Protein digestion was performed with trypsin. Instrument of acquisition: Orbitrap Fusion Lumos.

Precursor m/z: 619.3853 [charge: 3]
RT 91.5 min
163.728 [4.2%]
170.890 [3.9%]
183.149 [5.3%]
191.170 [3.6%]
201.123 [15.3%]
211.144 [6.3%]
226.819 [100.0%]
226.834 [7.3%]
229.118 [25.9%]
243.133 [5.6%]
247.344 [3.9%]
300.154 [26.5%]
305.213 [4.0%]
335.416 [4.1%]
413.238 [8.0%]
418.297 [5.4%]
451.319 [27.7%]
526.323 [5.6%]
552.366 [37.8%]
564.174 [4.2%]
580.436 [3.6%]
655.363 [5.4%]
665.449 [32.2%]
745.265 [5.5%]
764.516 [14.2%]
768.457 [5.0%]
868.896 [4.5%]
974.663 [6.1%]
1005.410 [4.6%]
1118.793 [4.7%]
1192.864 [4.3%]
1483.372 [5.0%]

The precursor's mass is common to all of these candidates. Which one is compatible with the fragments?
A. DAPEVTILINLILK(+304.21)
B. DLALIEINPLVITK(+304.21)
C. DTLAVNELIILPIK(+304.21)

The answer is B. b and y ions that find a matching peak: 1 for A, 10 for B and 1 for C.

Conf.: secure
Assigned peaks:
| m/z | ion |
|---|---|
| 451.319 | y1 |
| 552.366 | y2 |
| 665.449 | y3 |
| 764.516 | y4 |
| 974.663 | y6 |
| 229.118 | b2 |
| 300.154 | b3 |
| 413.238 | b4 |
| 526.323 | b5 |
| 655.363 | b6 |
| 201.123 | a2 |
| 183.149 | int(PL-CO) |
| 211.144 | int(PL) |
| 243.133 | int(IE) |
| 305.213 | tag ion |